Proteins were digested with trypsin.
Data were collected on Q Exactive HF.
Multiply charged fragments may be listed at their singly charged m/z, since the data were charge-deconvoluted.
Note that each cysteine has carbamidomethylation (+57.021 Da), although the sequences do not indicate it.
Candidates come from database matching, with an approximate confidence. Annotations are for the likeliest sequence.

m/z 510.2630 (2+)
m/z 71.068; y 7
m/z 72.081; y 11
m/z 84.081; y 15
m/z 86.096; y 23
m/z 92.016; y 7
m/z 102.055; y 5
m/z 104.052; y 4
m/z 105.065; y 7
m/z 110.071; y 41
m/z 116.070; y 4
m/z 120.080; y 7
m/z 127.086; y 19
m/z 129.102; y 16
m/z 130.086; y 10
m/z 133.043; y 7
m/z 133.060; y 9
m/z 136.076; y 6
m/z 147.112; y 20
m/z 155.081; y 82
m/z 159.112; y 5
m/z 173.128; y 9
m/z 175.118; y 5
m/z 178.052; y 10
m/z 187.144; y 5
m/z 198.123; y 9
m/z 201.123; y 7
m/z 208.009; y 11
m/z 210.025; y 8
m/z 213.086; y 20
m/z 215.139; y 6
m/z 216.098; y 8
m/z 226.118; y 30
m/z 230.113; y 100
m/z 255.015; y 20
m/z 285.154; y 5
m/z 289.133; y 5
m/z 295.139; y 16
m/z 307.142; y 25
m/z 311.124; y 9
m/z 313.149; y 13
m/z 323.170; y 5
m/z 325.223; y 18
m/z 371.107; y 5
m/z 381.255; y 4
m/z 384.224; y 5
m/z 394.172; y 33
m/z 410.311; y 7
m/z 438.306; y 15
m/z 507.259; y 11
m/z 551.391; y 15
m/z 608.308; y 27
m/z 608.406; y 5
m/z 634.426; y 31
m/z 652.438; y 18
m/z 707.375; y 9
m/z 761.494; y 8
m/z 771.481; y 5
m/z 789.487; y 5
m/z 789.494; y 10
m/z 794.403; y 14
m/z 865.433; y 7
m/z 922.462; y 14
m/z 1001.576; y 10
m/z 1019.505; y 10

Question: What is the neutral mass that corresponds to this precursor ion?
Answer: By the relation M = (m/z − 1.00728) × 2, M is 1018.511 Da.

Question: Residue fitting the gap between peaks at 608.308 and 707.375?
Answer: The residue mass of valine (V) is 99.068, which matches the gap of 99.067.

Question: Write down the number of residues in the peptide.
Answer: Residue count: 10.

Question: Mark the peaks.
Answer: 147.112 = y1+ +K; 307.142 = y2+ +C; 394.172 = y3+ +S; 507.259 = y4+ +L; 608.308 = y5+ +T; 707.375 = y6+ +V; 794.403 = y7+ +S; 865.433 = y8+ +A; 922.462 = y9+ +G; 155.081 = b2+ +PG; 226.118 = b3+ +A; 313.149 = b4+ +S; 129.102 = y1-H2O+; 130.086 = y1-NH3+; 289.133 = y2-H2O+; 295.139 = b4-H2O+; 127.086 = a2+; 198.123 = a3+; 285.154 = a4+; 173.128 = internal-VT-CO; 187.144 = internal-TL-CO; 201.123 = internal-VT; 215.139 = internal-TL; 216.098 = internal-GAS; 72.081 = V immonium; 84.081 = K-NH3 immonium; 86.096 = L/I immonium; 133.043 = C(cam) immonium

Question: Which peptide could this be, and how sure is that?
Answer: {"PGASVTLSCK": "99%"}

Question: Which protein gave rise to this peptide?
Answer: Anti-HIV fusion peptide monocolonal anitbody heavy chain vFP7.03 (A0A2S0DFH7), residues 14 to 23 (shared; other genes: 13).